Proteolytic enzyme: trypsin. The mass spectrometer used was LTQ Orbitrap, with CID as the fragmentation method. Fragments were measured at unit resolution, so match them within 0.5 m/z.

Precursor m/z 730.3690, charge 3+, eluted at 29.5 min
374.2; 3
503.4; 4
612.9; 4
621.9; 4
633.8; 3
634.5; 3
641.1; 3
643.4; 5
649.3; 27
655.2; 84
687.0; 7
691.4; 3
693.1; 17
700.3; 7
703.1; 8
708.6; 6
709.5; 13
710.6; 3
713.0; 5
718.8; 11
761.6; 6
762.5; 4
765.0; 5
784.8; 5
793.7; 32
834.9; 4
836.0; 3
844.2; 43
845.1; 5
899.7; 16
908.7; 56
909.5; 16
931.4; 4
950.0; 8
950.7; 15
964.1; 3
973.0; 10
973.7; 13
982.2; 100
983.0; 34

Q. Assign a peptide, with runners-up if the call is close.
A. ILM(ox)ETGM(ox)TFTTSAEKEIVR [99%]

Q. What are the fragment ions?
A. 374.2 b3+, 503.4 b4+, 641.1 y11++, 643.4 b6-H2O+, 655.2 y17+++, 691.4 y12++, 693.1 y18+++, 793.7 y14++, 844.2 y15++, 899.7 y16-H2O++, 908.7 y16++, 931.4 y8+, 973.0 y17-H2O++, 982.2 y17++

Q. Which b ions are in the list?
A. b3 and b4.

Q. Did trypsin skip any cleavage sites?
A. The enzyme failed to cut after K15, giving a count of 1.

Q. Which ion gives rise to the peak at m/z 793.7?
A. Peak m/z 793.7 -> y14++: the last 14 residues (GMTFTTSAEKEIVR), charge 2+.

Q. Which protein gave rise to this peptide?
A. Actin A (Tb09.211.0620, Q38E94), residues 193 to 211.